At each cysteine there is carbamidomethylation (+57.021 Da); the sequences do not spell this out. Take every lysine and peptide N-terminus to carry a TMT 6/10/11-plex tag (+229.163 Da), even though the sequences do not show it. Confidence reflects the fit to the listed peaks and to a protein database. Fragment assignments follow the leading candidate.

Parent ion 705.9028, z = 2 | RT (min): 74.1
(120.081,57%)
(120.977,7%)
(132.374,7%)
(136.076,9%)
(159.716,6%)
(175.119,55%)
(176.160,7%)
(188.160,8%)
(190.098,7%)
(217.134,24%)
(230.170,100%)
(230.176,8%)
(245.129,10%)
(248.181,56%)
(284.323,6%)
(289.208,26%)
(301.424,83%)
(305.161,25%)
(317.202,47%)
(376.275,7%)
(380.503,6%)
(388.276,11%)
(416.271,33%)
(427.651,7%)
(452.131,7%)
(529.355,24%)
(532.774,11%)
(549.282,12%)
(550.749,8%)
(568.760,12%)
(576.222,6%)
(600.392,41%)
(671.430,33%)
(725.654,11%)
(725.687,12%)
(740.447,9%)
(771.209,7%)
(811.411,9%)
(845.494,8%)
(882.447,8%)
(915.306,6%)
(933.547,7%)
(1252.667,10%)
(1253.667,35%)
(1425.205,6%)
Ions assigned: {"y1 +R": 175.119, "y7": 811.411, "y8 +A": 882.447, "b1 +S": 317.202, "b2 +V": 416.271, "b3 +L": 529.355, "b4 +A": 600.392, "b5 +A": 671.430, "b7 +SS": 845.494, "y2-NH3": 305.161, "y4-NH3": 549.282, "b6-H2O": 740.447, "a1": 289.208, "a2": 388.276, "PF-CO internal": 217.134, "PF internal": 245.129, "immonium F": 120.081, "cleaved tag": 230.170}
Possible identities:
1) SVLAASSPFFR: 0.99
Calculated monoisotopic mass: 1409.7870 Da | Bonds covered: 7 of 10 | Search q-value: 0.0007 | Protein: Zinc finger and BTB domain-containing protein 4 (Zbtb4, Q5F293) | Residues: 46-56 | Species: Mus musculus | Neutral mass: 1409.791 Da | Order taken from the database: P8-F10

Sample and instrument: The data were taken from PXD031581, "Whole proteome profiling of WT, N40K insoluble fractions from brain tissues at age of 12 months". Organism: Mus musculus. The sample: run type: fraction series; material: hippocampus; time: 12 months of age; extract: RIPA-insoluble fraction (8 M urea, 2% SDS); tmt mix: wild type and N40K transgenic; fraction: 35. The digestion used trypsin. Run on Q Exactive HF, fragmented with HCD.